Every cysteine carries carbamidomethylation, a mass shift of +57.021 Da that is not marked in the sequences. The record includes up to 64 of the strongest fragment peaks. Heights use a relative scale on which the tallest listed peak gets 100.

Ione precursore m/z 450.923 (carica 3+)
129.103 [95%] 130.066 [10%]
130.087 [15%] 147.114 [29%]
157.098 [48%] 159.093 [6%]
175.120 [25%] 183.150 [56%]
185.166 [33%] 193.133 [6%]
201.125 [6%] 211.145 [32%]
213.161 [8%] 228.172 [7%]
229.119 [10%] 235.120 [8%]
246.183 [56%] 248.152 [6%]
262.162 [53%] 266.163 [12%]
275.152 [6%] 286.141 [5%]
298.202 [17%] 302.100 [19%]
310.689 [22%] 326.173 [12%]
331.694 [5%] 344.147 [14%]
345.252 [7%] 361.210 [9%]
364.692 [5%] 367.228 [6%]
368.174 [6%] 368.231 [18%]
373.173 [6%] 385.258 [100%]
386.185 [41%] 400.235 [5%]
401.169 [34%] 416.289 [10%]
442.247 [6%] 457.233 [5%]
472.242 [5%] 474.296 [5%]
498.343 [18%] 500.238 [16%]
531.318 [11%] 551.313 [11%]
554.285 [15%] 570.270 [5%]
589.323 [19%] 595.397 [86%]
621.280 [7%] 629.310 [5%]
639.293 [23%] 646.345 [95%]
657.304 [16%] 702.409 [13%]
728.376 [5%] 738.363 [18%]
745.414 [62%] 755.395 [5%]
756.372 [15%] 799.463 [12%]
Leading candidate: TFHPSSVPLPLR - high
Share of listed intensity explained: 30%
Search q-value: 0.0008
From protein: 28S ribosomal protein S35, mitochondrial (LOC113508990, A0A7E5X5V2)
Fragment assignments: y1 at 175.120; y3++ at 193.133; y5++ at 298.202; b3-H2O at 368.174; y3-NH3 at 368.231; y3 at 385.258; b3 at 386.185; y9-H2O++ at 474.296; y4 at 498.343; b5 at 570.270; y5 at 595.397; a6 at 629.310; b6-H2O at 639.293; b6 at 657.304; a7 at 728.376; b7-H2O at 738.363; b7 at 756.372

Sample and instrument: The sample comes from Trichoplusia ni. Sample conditions: strain: High Five cells; material: purified recombinant human UBR4/KCMF1/CALM1 complex with copurified insect proteins; extract: HisTrap affinity and size-exclusion purification. Proteolytic enzyme: trypsin. These are HCD spectra acquired on Orbitrap Exploris 480.